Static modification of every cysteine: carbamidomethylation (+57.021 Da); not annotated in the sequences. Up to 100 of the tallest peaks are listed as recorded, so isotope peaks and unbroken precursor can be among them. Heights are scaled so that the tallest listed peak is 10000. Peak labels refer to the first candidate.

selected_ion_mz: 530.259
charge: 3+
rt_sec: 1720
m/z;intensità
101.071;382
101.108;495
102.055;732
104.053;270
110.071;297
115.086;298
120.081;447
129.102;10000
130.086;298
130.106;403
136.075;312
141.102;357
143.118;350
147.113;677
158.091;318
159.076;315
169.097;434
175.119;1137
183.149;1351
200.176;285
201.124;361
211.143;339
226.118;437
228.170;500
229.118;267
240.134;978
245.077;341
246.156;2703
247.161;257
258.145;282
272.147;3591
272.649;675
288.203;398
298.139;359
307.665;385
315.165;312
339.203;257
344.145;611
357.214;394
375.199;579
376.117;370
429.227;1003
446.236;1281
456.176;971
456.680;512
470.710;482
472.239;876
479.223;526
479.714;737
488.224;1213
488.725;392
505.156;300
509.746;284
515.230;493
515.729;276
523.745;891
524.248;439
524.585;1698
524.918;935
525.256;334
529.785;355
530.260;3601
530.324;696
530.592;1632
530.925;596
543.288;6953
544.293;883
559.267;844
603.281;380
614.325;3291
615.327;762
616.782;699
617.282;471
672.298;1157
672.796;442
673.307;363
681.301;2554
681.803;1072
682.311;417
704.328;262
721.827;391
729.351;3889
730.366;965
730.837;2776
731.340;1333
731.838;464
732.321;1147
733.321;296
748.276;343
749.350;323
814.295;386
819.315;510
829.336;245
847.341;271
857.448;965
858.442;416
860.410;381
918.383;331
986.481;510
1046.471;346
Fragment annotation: y1 +R 175.12; y2 +A 246.16; y3 +E 375.20; y4 +A 446.24; y5 +P 543.29; y5++ 272.15; y6 +A 614.33; y6++ 307.67; y7 +D 729.35; y8 +K 857.45; y8++ 429.23; y9 +E 986.48; y10++ +M 559.27; y11++ +D 616.78; y12++ +E 681.30; y13++ +V 730.84; b2 +KV 228.17; b3 +E 357.21; b4 +D 472.24; b5 +M 603.28; b6 +E 732.32; b7 +K 860.41; b8++ +D 488.22; b9 +A 1046.47; b9++ 523.75; y1-NH3 158.09; y13-H2O++ 721.83; b2-NH3 211.14; b3-H2O 339.20; b8-H2O++ 479.22; b8-NH3++ 479.71; b9-NH3++ 515.23; a1 101.11; a2 200.18; a6 704.33; prec-NH3+++ 524.59; prec+++ 530.26; int(AP-CO) 141.10; int(AP) 169.10; int(VE-CO) 201.12; int(VE) 229.12; int(APA) 240.13; int(ED) 245.08; int(EK) 258.15; int(PAE) 298.14; int(KDA) 315.17; int(VED) 344.15; int(EDM) 376.12; int(EDME) 505.16; imm(E) 102.06; imm(M) 104.05; y2 13C 247.16; y5++ 13C 272.65; b8++ 13C 488.73; b9-NH3++ 13C 515.73; b9++ 13C 524.25; prec-NH3+++ 13C 524.92; prec-NH3+++ 13C2 525.26; prec+++ 13C 530.59; prec+++ 13C2 530.93; y5 13C 544.29; y6 13C 615.33; y11++ 13C 617.28; y12++ 13C 681.80; y13++ 13C 731.34; y13++ 13C2 731.84; b6 13C 733.32
Putative peptide: KVEDMEKDAPAEAR
Reliability: 99%
Competing matches: nothing close
Chemical formula: C65H109N19O25S; Calculated mass: 1587.7563 Da; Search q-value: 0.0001; Protein: Translation initiation factor IF-2, chloroplastic (AXG93_2189s1110, A0A176WQT9); Species: Marchantia polymorpha; Neutral mass: 1587.755 Da; Order not shown by the fragments: none

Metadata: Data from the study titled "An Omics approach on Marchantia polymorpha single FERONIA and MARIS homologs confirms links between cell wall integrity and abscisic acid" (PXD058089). Organism: Marchantia polymorpha. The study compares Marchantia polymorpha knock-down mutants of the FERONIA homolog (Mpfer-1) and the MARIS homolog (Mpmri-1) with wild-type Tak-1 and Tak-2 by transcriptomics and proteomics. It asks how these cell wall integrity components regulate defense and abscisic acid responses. Experimental condition: run type: fraction series; material: thallus with rhizoids; pooled conditions: Tak-1, Tak-2, Mpfer-1, Mpmri-1; extract: strong cation exchange fractionation; fraction: SCX fraction 7. Protease for the digest: trypsin. For these measurements the instrument was Q Exactive Plus and fragmentation was done by HCD.